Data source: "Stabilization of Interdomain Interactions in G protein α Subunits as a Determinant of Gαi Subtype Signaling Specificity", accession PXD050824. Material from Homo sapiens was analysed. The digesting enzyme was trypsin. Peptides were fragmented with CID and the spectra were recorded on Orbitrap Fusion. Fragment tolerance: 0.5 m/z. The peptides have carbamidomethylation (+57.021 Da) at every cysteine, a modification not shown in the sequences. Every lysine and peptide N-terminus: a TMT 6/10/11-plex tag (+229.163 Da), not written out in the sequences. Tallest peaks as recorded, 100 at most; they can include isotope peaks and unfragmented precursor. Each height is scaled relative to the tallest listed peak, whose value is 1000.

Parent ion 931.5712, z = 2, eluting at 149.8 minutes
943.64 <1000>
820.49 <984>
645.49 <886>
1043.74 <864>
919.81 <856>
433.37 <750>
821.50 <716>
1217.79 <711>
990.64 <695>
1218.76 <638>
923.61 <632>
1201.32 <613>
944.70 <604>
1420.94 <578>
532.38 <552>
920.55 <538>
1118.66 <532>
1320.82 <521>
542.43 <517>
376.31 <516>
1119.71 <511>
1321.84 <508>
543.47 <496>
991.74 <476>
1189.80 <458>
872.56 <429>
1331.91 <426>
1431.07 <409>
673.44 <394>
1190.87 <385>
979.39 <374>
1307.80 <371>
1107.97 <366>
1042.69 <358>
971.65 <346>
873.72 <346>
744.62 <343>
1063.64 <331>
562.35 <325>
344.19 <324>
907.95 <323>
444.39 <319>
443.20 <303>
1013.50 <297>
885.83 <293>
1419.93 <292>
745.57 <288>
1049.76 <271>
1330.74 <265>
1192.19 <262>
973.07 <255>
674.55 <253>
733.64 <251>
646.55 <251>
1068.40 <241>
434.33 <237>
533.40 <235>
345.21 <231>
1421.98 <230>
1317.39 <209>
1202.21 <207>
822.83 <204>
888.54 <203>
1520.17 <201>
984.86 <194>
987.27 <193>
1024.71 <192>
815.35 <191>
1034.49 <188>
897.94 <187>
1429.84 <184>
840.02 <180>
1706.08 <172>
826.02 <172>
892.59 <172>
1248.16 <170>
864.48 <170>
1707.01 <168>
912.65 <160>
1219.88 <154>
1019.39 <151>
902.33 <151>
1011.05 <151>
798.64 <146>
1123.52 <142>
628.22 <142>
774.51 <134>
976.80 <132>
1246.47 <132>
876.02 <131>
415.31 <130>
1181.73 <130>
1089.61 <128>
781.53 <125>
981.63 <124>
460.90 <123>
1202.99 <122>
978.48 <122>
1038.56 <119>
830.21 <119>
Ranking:
1) NVVMFVAQVLVGK: firm, 99%
PTMs: only the fixed ones
Molecular formula: C81[13C]8H150N18[15N]2O20S
Theoretical neutral mass: 1861.1265 Da
Matched intensity: 44%
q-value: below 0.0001
Peak identities:
344.19  b1
376.31  y1
415.31  a2 or y2-H2O
433.37  y2
434.33  y2 iso1
443.20  b2
532.38  y3
533.40  y3 iso1
542.43  b3
645.49  y4
646.55  y4 iso1
673.44  b4
744.62  y5
820.49  b5
872.56  y6
943.64  y7
944.70  y7 iso1
990.64  b7
991.74  b7 iso1
1024.71  y8-H2O
1042.69  y8
1118.66  b8
1189.80  y9
1190.87  y9 iso1
1217.79  b9
1218.76  b9 iso1
1320.82  y10
1321.84  y10 iso1
1330.74  b10
1419.93  y11
1429.84  b11